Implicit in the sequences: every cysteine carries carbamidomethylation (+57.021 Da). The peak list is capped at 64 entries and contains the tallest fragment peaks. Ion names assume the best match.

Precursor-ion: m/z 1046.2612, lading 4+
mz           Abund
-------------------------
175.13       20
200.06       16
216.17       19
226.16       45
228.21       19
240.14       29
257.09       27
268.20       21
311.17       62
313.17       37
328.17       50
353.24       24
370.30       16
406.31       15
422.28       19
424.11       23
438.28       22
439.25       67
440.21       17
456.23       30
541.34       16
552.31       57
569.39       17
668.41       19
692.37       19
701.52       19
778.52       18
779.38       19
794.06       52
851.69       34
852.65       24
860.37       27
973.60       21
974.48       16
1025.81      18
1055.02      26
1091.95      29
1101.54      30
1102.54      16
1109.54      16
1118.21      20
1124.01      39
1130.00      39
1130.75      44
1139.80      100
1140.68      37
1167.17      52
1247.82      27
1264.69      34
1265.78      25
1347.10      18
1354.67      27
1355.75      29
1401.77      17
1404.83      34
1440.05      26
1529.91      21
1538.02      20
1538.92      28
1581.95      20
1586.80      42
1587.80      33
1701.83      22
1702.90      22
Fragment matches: y(1) +R (175.13) | y(6) (860.37) | y(8) +QI (1101.54) | y(9) +Y (1264.69) | y(10) +H (1401.77) | y(10)(2+) (701.52) | y(11) +K (1529.91) | y(12) +G (1586.80) | y(12)(2+) (794.06) | y(13) +N[Deamidated] (1701.83) | y(13)(2+) (851.69) | y(18)(2+) (1139.80) | y(22)(2+) (1354.67) | y(24)(2+) +AV (1440.05) | y(26)(2+) +PV (1538.02) | y(26)(3+) (1025.81) | y(29)(3+) +PQS (1130.00) | b(2) +QA (200.06) | b(3) +Q (328.17) | b(4) +Q (456.23) | b(5) +I (569.39) | b(6) +V (668.41) | b(3)-17 (311.17) | b(4)-17 (439.25) | b(5)-17 (552.31) | b(7)-18 (778.52) | b(7)-17 (779.38) | a(5) (541.34) | y(7) or b(27)(3+) (973.60) | b(4)-17+i (440.21) | y(8)+i (1102.54) | y(9)+i (1265.78) | y(12)+i (1587.80) | y(13)+i (1702.90)
Matches: {"QAQQIVQPQSPVAVSQSKPGCFDN[Deamidated]GKHYQINQQWER": "98%"}
Modified residues: deamidation on N24
Elemental formula: C181H277N55O58S
Monoisotopic mass: 4181.0137 Da
Precursor error: +0.5 ppm
Intensity explained: 57%
Bond coverage: 18 of 35
Source protein: Fibronectin (Fn1, P11276)
Residues: 33-68
Order not shown by the fragments: Q1-A2, P8-S10, P11-V12, A13-V14, S15-K18, P19-D23, Q29-I30, N31-E35

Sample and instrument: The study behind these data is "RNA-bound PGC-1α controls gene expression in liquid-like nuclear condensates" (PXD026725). Taxon: Mus musculus. Peptides were produced with trypsin as the protease. Fragments were measured at unit resolution, so match them within 0.5 m/z.